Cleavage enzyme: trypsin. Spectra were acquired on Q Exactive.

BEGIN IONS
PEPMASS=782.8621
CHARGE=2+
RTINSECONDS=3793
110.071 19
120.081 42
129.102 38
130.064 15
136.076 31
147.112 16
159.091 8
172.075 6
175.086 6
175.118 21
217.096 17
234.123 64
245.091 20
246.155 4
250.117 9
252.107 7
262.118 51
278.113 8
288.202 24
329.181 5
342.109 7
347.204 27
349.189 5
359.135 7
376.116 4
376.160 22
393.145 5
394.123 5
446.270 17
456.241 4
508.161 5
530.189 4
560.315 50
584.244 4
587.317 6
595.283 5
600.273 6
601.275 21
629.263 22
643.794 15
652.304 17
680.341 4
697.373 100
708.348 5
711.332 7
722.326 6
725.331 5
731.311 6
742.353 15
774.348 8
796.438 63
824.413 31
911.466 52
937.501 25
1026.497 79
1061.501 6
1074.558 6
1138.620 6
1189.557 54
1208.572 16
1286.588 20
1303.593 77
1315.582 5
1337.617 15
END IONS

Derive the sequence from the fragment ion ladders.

Precursor m/z 782.8621 at 2+ works out to 1563.710 Da neutral mass.

In the y series, reading runs from the C-terminus and begins at water plus a proton (19.018):
y1 175.118: +156.100 = R
y2 246.155: +71.037 = A
y3 347.204: +101.049 = T
y4 446.270: +99.066 = V
y5 560.315: +114.045 = N
y6 697.373: +137.058 = H
y7 796.438: +99.065 = V
y8 911.466: +115.028 = D
y9 1026.497: +115.031 = D
y10 1189.557: +163.060 = Y
y11 1303.593: +114.036 = N
End of the y ladder to MH+: 261.12 = a gap, perhaps F + N

The b ladder begins at 1.007 (a proton) and is read from the N-terminus:
b2 262.118: +261.111 = a gap, perhaps F + N
b3 376.160: +114.042 = N

These steps get as far as [261.111]NYDDVHNVTAR, leaving the gaps open.

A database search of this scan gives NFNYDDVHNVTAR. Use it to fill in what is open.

NF weighs 261.111, for the gap of 261.111.
Whole peptide: calculated 1563.707 Da, measured 1563.710.

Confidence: very high, 99%
Peak annotations:
| m/z | ion |
|---|---|
| 175.118 | y1 +R |
| 246.155 | y2 +A |
| 347.204 | y3 +T |
| 446.270 | y4 +V |
| 560.315 | y5 +N |
| 697.373 | y6 +H |
| 349.189 | y6²⁺ |
| 796.438 | y7 +V |
| 911.466 | y8 +D |
| 456.241 | y8²⁺ |
| 1026.497 | y9 +D |
| 1189.557 | y10 +Y |
| 595.283 | y10²⁺ |
| 1303.593 | y11 +N |
| 652.304 | y11²⁺ |
| 262.118 | b2 +NF |
| 376.160 | b3 +N |
| 680.341 | y6-NH3 |
| 1286.588 | y11-NH3 |
| 643.794 | y11-NH3²⁺ |
| 245.091 | b2-NH3 |
| 359.135 | b3-NH3 |
| 234.123 | a2 |
| 774.348 | precursor-NH3²⁺ |
| 250.117 | internal-NY-CO |
| 252.107 | internal-HN |
| 278.113 | internal-NY |
| 394.123 | internal-YDD |
| 110.071 | imm(H) |
| 120.081 | imm(F) |
| 136.076 | imm(Y) |